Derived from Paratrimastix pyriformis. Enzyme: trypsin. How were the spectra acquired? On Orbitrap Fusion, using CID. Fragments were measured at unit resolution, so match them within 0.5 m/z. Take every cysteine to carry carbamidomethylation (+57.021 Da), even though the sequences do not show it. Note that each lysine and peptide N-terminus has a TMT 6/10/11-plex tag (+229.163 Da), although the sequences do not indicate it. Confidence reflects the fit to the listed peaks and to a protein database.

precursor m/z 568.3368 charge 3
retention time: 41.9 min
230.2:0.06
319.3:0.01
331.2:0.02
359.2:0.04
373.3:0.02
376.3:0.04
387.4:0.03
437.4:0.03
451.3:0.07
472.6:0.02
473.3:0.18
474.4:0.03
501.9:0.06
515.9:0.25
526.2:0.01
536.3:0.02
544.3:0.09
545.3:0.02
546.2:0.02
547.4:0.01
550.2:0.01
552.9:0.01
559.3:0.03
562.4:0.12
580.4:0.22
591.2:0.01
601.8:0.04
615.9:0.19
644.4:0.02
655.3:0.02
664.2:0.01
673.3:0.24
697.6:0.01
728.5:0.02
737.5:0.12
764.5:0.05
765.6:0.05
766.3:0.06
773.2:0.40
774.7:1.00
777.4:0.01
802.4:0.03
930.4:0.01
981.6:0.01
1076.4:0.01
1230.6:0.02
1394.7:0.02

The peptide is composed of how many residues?
Its length is 9 residues.

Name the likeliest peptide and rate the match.
EGKQEEAPK (0.99)

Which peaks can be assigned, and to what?
mz,ion
376.3,y1
473.3,y2
544.3,y3
802.4,y5
387.4,b3++
451.3,b4++
515.9,b5++
580.4,b6++
1230.6,b7
615.9,b7++
673.3,y4 or y8++
562.4,parent-H2O+++
474.4,y2 isotope
545.3,y3 isotope

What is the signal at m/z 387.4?
At m/z 387.4: b3++, corresponding to the first 3 residues (EGK), charge 2+.